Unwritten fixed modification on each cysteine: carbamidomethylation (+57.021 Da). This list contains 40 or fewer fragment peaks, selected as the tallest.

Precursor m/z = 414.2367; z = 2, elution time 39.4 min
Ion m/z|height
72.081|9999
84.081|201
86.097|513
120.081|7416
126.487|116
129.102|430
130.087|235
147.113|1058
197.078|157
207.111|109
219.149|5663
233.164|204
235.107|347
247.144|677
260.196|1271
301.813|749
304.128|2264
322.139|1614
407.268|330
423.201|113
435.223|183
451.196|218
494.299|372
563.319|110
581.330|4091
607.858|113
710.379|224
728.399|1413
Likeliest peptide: VFSSFIK - 99%
Elemental formula: C41H62N8O10; Theoretical neutral mass: 826.4589 Da; Precursor mass error: -0.1 ppm; Explained intensity: 96%; Bond coverage: 6 of 6; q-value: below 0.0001; Protein: Actin-related protein 2/3 complex subunit (SMACR_04839, A0A8S8ZTJ1); Order not shown by the fragments: none
Identified fragments: V immonium = 72.08, K-NH3 immonium = 84.08, L/I immonium = 86.10, F immonium = 120.08, y1-H2O = 129.10, y1-NH3 = 130.09, y1 = 147.11, int FS-CO = 207.11, a2 = 219.15, int FS = 235.11, b2 = 247.14, y2 = 260.20, int FSS-H2O = 304.13, int FSS = 322.14, y3 = 407.27, int SSFI = 435.22, y4 = 494.30, y5-H2O = 563.32, y5 = 581.33, y6-H2O = 710.38, y6 = 728.40

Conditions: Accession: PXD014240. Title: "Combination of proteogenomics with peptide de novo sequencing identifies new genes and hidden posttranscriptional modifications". Sampled organism(s): Sordaria macrospora. The sample: strain: R19027 (wild type); genotype: wild type; genome: PRJNA391581; material: mycelium; time: 7 days; medium: BMM liquid medium; method: trypsin digestion, pH 8. Proteins were proteolysed with trypsin.